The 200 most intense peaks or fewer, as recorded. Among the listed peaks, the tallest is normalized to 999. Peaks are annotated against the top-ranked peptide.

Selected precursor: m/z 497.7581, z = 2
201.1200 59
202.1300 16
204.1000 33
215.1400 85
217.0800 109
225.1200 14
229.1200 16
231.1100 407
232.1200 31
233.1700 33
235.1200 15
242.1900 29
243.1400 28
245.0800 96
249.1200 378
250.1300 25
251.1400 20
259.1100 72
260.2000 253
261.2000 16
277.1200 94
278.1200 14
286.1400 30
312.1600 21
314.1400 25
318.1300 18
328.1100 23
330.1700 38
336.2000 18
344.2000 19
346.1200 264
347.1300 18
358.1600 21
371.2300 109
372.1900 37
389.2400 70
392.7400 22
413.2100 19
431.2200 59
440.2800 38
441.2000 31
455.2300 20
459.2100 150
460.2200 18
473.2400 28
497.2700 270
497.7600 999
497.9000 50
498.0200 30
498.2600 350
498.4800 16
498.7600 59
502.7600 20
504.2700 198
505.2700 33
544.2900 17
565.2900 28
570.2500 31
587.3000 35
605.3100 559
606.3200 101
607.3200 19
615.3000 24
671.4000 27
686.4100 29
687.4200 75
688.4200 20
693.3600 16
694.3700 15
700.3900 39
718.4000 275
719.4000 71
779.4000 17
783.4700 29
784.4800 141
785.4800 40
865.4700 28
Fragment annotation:
int LT	215.1400
int DE	245.0800
a2	249.1200
b2-H2O	259.1100
y2	260.2000
b2	277.1200
int LTD	330.1700
int DEI	358.1600
y3-H2O	371.2300
b3-H2O	372.1900
y3	389.2400
int LTDE	459.2100
b4-H2O	473.2400
prec++	497.7600
prec++ 13C	498.2600
prec++ 13C2	498.7600
y4	504.2700
y4 13C	505.2700
y5-H2O	587.3000
y5	605.3100
y6-H2O	700.3900
y6	718.4000
y6 13C	719.4000
y7	865.4700
Plausible peptides: {"EFLTDEIK": "99%"}
PTMs: none
Molecular formula: C45H71N9O16
Monoisotopic mass: 993.5019 Da
Intensity explained: 62%
Protein: Complement component 1 Q subcomponent-binding protein, mitochondrial (C1qbp, O35796)
Location: 82-89
Measured neutral mass: 993.502 Da
Peptide ends: one end was not made by the enzyme
Order not shown by the fragments: I7-K8

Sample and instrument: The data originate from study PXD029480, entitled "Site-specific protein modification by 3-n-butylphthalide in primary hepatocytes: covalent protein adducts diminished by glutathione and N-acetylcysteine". The sample material stems from Rattus norvegicus. Proteolytic enzyme: trypsin. Recorded on Q Exactive HF-X.